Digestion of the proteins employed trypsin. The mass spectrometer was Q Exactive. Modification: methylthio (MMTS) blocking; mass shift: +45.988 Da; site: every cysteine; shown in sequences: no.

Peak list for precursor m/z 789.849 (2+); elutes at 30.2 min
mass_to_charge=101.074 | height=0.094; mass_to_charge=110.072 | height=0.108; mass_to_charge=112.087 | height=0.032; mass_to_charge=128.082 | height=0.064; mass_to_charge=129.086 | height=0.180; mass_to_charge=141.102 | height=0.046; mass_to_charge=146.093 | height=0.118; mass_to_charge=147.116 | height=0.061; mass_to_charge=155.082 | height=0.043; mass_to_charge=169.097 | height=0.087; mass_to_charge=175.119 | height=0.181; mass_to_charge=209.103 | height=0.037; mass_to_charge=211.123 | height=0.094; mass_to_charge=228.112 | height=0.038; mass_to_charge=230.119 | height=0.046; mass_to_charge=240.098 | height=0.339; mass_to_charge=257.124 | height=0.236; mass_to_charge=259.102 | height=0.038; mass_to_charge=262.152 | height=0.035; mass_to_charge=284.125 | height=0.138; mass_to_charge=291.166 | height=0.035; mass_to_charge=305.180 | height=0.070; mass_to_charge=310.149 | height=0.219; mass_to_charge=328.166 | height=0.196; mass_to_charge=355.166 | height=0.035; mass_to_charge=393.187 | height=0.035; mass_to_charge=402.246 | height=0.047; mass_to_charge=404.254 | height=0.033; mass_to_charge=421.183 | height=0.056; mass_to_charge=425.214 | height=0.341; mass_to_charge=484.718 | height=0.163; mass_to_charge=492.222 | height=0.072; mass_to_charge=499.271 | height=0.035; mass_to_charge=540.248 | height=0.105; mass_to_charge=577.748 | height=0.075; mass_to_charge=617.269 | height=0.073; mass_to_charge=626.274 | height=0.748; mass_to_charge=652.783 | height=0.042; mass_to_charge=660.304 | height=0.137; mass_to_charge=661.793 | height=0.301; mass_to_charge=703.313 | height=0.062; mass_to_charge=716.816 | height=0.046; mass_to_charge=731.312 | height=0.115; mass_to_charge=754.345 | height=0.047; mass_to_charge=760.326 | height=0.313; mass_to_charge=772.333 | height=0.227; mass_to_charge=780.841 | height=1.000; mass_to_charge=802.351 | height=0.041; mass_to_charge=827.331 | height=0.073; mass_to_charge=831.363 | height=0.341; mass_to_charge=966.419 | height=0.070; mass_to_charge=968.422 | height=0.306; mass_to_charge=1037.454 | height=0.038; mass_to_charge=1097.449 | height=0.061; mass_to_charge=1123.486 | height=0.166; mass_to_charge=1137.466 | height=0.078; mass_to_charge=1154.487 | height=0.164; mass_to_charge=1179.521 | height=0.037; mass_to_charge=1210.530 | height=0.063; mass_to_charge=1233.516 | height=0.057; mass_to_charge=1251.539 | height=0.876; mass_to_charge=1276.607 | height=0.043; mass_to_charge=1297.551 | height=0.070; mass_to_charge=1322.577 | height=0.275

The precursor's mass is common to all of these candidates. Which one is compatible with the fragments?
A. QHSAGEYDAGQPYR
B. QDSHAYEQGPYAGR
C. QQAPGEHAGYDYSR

C, that is, QQAPGEHAGYDYSR. Matched b and y ions: 1 for A, 1 for B and 15 for C.

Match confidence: firm
Assigned peaks: 110.072 Imm-H, 112.087 Imm-R-NH3, 141.102 internal-AP-CO, 155.082 internal-PG, 169.097 internal-AP, 175.119 y1, 209.103 internal-HA, 240.098 b2-NH3, 257.124 b2, 262.152 y2, 284.125 internal-PGE, 310.149 b3-H2O, 328.166 b3, 421.183 internal-PGEH, 425.214 b4, 484.718 y8++, 492.222 internal-PGEHA, 577.748 b11++, 617.269 y11-H2O++, 626.274 y11++, 652.783 y12-H2O++, 661.793 y12++, 716.816 y13-H2O++, 731.312 b7-NH3, 760.326 y6, 780.841 parent-H2O++, 802.351 b8-NH3, 831.363 y7, 968.422 y8, 1137.466 b11-NH3, 1154.487 b11, 1251.539 y11, 1322.577 y12